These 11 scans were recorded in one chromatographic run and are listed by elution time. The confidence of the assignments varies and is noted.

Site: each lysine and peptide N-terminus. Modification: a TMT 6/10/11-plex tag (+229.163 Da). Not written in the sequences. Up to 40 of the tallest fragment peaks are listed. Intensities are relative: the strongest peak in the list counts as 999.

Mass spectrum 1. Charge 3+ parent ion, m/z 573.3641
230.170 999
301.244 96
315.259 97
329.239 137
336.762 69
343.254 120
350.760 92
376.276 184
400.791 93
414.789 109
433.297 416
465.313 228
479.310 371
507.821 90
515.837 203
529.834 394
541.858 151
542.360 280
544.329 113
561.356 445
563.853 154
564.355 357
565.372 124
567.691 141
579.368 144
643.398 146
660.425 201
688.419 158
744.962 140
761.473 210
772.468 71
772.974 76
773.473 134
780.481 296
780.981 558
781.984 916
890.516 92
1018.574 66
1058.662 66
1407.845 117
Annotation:
m/z 230.170: whole tag
m/z 315.259: a1+
m/z 343.254: b1+
m/z 350.760: b2++
m/z 376.276: y1+
m/z 414.789: b3++
m/z 433.297: y2+
m/z 479.310: b4++
m/z 529.834: b5++
m/z 544.329: y3-NH3+
m/z 561.356: y3+
m/z 567.691: prec-NH3+++
m/z 579.368: b6++
m/z 643.398: b7++
m/z 660.425: y4+
m/z 688.419: y8++
m/z 761.473: y5+
m/z 890.516: y6+
m/z 1018.574: y7+
m/z 1058.662: b5+
Interpretation: LKQETVQGK (99%)
Intensity explained: 52%

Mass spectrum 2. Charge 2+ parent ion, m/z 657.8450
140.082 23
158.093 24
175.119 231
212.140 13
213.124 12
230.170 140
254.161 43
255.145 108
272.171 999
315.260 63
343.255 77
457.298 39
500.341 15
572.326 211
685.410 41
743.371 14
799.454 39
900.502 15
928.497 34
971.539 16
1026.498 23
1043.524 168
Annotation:
m/z 158.093: y1-NH3+
m/z 175.119: y1+
m/z 230.170: whole tag
m/z 254.161: y2-H2O+
m/z 255.145: y2-NH3+
m/z 272.171: y2+
m/z 315.260: a1+
m/z 343.255: b1+
m/z 457.298: b2+
m/z 572.326: b3+
m/z 685.410: b4+
m/z 743.371: y6+
m/z 799.454: b5+
m/z 900.502: a6+
m/z 928.497: b6+
m/z 1026.498: b7-NH3+
m/z 1043.524: b7+
Interpretation: INDLNEDPR (99%)
Intensity explained: 97%

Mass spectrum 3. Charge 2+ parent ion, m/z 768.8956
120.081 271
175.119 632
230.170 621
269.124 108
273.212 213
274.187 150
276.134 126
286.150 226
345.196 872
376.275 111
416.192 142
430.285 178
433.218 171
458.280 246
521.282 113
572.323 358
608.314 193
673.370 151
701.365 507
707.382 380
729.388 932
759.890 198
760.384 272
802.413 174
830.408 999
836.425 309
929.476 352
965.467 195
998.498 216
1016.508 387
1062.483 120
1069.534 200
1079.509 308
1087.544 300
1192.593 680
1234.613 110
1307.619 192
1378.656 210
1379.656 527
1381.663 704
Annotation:
m/z 120.081: imm F
m/z 175.119: y1+
m/z 230.170: whole tag
m/z 276.134: internal FQ
m/z 286.150: y2-NH3+
m/z 345.196: b1+
m/z 430.285: a2+
m/z 433.218: y3-NH3+
m/z 458.280: b2+
m/z 521.282: y4+
m/z 572.323: b3+
m/z 608.314: y5+
m/z 673.370: a4+
m/z 701.365: b4+
m/z 707.382: y6+
m/z 759.890: prec-H2O++
m/z 760.384: prec-NH3++
m/z 802.413: a5+
m/z 830.408: b5+
m/z 836.425: y7+
m/z 929.476: b6+
m/z 965.467: y8+
m/z 998.498: b7-H2O+
m/z 1016.508: b7+
m/z 1062.483: y9-NH3+
m/z 1069.534: b8-H2O+
m/z 1079.509: y9+
m/z 1087.544: b8+
m/z 1192.593: y10+
m/z 1234.613: b9+
Interpretation: DLNEEVSAFQR (99%)
Intensity explained: 75%

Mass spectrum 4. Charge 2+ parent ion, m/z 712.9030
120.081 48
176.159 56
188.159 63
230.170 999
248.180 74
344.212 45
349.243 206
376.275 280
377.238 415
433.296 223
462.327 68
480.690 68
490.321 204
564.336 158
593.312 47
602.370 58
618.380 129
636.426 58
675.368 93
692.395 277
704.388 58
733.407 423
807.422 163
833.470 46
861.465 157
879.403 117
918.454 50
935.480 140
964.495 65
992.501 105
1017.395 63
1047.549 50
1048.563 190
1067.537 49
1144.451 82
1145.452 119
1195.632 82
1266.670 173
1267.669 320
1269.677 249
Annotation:
m/z 120.081: imm F
m/z 230.170: whole tag
m/z 349.243: a1+
m/z 376.275: y1+
m/z 377.238: b1+
m/z 433.296: y2+
m/z 462.327: a2+
m/z 490.321: b2+
m/z 564.336: y3+
m/z 618.380: b3+
m/z 675.368: y4-NH3+
m/z 692.395: y4+
m/z 704.388: prec-NH3++
m/z 733.407: b4+
m/z 807.422: y5+
m/z 833.470: a5+
m/z 861.465: b5+
m/z 918.454: y6-NH3+
m/z 935.480: y6+
m/z 992.501: b6+
m/z 1048.563: y7+
Interpretation: FLQDQMGK (99%)
Intensity explained: 71%

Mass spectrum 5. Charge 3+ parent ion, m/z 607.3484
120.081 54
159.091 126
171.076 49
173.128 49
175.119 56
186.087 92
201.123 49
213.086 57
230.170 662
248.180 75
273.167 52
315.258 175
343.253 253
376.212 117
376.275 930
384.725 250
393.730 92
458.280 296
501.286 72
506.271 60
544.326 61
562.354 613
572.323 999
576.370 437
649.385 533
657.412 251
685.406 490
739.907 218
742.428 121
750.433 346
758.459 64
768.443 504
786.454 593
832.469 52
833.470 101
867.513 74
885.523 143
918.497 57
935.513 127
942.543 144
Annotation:
m/z 159.091: imm W
m/z 173.128: internal TV-CO
m/z 186.087: internal GQ
m/z 201.123: internal TV
m/z 230.170: whole tag
m/z 273.167: y2-NH3++
m/z 315.258: a1+
m/z 343.253: b1+
m/z 376.275: y1+
m/z 458.280: b2+
m/z 544.326: a3+
m/z 562.354: y2+
m/z 572.323: b3+
m/z 649.385: y3+
m/z 657.412: a4+
m/z 685.406: b4+
m/z 750.433: y4+
m/z 758.459: a5+
m/z 768.443: b5-H2O+
m/z 786.454: b5+
m/z 867.513: b6-H2O+
m/z 885.523: b6+
m/z 935.513: y6+
m/z 942.543: b7+
Interpretation: LDNITVGQTSWK (99%)
Intensity explained: 80%

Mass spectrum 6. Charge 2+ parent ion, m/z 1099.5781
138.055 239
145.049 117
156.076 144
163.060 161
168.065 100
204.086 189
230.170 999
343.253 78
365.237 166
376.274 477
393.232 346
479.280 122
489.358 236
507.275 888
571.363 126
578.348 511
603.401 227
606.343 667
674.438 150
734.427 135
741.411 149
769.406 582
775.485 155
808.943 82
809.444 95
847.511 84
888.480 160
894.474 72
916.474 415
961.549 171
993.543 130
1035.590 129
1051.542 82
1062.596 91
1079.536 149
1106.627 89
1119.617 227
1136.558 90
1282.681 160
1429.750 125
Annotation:
m/z 230.170: whole tag
m/z 365.237: a1+
m/z 376.274: y1+
m/z 393.232: b1+
m/z 479.280: a2+
m/z 489.358: y2+
m/z 507.275: b2+
m/z 578.348: a3+
m/z 603.401: y3+
m/z 606.343: b3+
m/z 674.438: y4+
m/z 741.411: a4+
m/z 769.406: b4+
m/z 775.485: y5+
m/z 888.480: a5+
m/z 916.474: b5+
m/z 961.549: y7+
m/z 1051.542: a6+
m/z 1062.596: y8+
m/z 1079.536: b6+
m/z 1119.617: y9+
m/z 1136.558: b7+
m/z 1282.681: y10+
m/z 1429.750: y11+
Interpretation: YNVYFYGTGETANIK (99%)
Intensity explained: 79%

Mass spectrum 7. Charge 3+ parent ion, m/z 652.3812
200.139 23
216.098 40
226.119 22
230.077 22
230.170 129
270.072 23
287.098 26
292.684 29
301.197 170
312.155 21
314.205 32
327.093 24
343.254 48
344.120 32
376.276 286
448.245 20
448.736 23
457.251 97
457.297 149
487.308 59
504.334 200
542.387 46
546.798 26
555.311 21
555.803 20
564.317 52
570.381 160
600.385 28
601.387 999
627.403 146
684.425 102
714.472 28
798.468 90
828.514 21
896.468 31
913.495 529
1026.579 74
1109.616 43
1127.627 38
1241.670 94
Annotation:
m/z 216.098: internal TN
m/z 226.119: internal PQ
m/z 230.077: internal ND
m/z 230.170: whole tag
m/z 287.098: internal GND
m/z 292.684: y3-NH3++
m/z 301.197: y3++
m/z 343.254: b1+
m/z 344.120: internal GGND
m/z 376.276: y1+
m/z 457.297: b2+
m/z 487.308: y2-NH3+
m/z 504.334: y2+
m/z 542.387: a3+
m/z 570.381: b3+
m/z 601.387: y3+
m/z 627.403: b4+
m/z 684.425: b5+
m/z 714.472: y4+
m/z 798.468: b6+
m/z 828.514: y5+
m/z 896.468: b7-NH3+
m/z 913.495: b7+
m/z 1026.579: b8+
m/z 1109.616: b9-H2O+
m/z 1127.627: b9+
m/z 1241.670: b10+
Interpretation: LNLGGNDLTNIPQK (99%)
Intensity explained: 90%

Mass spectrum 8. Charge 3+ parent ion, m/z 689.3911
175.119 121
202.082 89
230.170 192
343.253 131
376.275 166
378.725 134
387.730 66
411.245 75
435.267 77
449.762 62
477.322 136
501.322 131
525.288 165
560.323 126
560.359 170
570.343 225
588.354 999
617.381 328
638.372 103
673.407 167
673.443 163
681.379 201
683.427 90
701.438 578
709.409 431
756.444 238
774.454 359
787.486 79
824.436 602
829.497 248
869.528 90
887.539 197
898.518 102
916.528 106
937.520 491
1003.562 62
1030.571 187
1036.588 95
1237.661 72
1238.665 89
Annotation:
m/z 175.119: y1+
m/z 202.082: internal SN
m/z 230.170: whole tag
m/z 343.253: b1+
m/z 411.245: y3+
m/z 501.322: b3+
m/z 525.288: y4+
m/z 560.359: a4+
m/z 570.343: b4-H2O+
m/z 588.354: b4+
m/z 638.372: y5+
m/z 673.443: a5+
m/z 683.427: b5-H2O+
m/z 701.438: b5+
m/z 709.409: y6+
m/z 824.436: y7+
m/z 829.497: b6+
m/z 898.518: b7-H2O+
m/z 916.528: b7+
m/z 937.520: y8+
m/z 1030.571: b8+
m/z 1036.588: y9+
m/z 1237.661: y11+
m/z 1238.665: y11+ M+1
Interpretation: ITGSIQSNVIDAINHVR (99%)
Intensity explained: 69%
Likely co-fragmented peptide: TAGTLTIIDTGIGM[Oxidation]TK/3 at m/z 689.73, with y1+ 376.275, y2+ 477.322, b4+ 560.323, b5+ 673.407, y4+ 681.379, b6+ 774.454, b7+ 887.539

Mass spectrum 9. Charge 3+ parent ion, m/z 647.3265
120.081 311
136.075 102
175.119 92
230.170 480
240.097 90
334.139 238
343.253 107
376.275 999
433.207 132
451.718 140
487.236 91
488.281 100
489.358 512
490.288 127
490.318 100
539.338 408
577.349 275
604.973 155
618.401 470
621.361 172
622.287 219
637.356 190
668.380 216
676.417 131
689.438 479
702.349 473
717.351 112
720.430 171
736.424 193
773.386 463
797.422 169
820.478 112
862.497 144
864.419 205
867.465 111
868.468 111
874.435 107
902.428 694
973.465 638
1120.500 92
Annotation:
m/z 120.081: imm F
m/z 175.119: y1+
m/z 230.170: whole tag
m/z 488.281: y4+
m/z 622.287: b4+
m/z 717.351: y6+
m/z 864.419: y7+
Interpretation: GMGM[Oxidation]INNLFNDEAIR (50%); alternatively GM[Oxidation]GMINNLFNDEAIR (40%)

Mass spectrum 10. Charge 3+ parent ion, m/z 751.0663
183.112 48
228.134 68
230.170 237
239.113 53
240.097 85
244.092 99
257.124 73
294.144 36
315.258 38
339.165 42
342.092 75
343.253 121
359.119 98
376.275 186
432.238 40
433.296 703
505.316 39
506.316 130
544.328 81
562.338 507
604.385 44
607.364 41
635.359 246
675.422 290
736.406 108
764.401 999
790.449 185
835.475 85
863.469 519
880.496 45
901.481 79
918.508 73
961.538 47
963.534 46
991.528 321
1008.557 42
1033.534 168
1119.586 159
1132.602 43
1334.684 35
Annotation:
m/z 228.134: internal VQ
m/z 230.170: whole tag
m/z 244.092: internal DQ
m/z 257.124: internal QQ
m/z 315.258: a1+
m/z 343.253: b1+
m/z 359.119: internal DQD
m/z 376.275: y1+
m/z 433.296: y2+
m/z 506.316: b2+
m/z 544.328: y3-H2O+
m/z 562.338: y3+
m/z 607.364: a3+
m/z 635.359: b3+
m/z 675.422: y4+
m/z 736.406: a4+
m/z 764.401: b4+
m/z 790.449: y5+
m/z 835.475: a5+
m/z 863.469: b5+
m/z 901.481: y6-NH3+
m/z 918.508: y6+
m/z 963.534: a6+
m/z 991.528: b6+
m/z 1033.534: y7+
m/z 1119.586: b7+
m/z 1132.602: y8+
Interpretation: LYEEVQQVDQDLEGK (99%)
Intensity explained: 90%

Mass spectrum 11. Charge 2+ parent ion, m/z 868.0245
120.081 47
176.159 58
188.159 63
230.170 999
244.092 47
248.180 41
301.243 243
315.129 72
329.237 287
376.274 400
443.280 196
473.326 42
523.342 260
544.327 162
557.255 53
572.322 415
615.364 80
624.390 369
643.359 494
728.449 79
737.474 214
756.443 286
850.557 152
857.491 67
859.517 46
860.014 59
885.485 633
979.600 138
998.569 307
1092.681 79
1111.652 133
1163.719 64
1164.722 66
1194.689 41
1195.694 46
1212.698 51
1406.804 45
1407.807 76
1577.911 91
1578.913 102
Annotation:
m/z 120.081: imm F
m/z 230.170: whole tag
m/z 244.092: internal NE
m/z 301.243: a1+
m/z 315.129: internal NEA
m/z 329.237: b1+
m/z 376.274: y1+
m/z 443.280: b2+
m/z 523.342: y2+
m/z 544.327: a3+
m/z 572.322: b3+
m/z 615.364: a4+
m/z 624.390: y3+
m/z 643.359: b4+
m/z 728.449: a5+
m/z 737.474: y4+
m/z 756.443: b5+
m/z 850.557: y5+
m/z 857.491: a6+
m/z 885.485: b6+
m/z 979.600: y6+
m/z 998.569: b7+
m/z 1092.681: y7+
m/z 1111.652: b8+
m/z 1163.719: y8+
m/z 1164.722: y8+ M+1
m/z 1194.689: b9-H2O+
m/z 1195.694: b9-H2O+ M+1
m/z 1212.698: b9+
m/z 1406.804: y10+
m/z 1407.807: y10+ M+1
Interpretation: VNEAIEIITFK (99%)
Intensity explained: 92%

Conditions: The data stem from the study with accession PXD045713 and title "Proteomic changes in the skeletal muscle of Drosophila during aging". Species sampled: Drosophila melanogaster. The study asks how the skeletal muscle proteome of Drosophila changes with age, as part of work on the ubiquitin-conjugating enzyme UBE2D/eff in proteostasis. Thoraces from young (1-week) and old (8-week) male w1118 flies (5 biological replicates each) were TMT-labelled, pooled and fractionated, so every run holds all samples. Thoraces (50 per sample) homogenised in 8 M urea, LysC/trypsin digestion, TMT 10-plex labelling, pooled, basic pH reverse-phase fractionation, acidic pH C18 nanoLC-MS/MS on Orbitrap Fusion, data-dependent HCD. Sample conditions: run type: fraction series; strain: w1118; material: thorax (skeletal muscle), male; mixed conditions: age 1 week and 8 weeks; fraction: 2. The protease here was trypsin. Peptides were fragmented with HCD and the spectra were recorded on Orbitrap Fusion.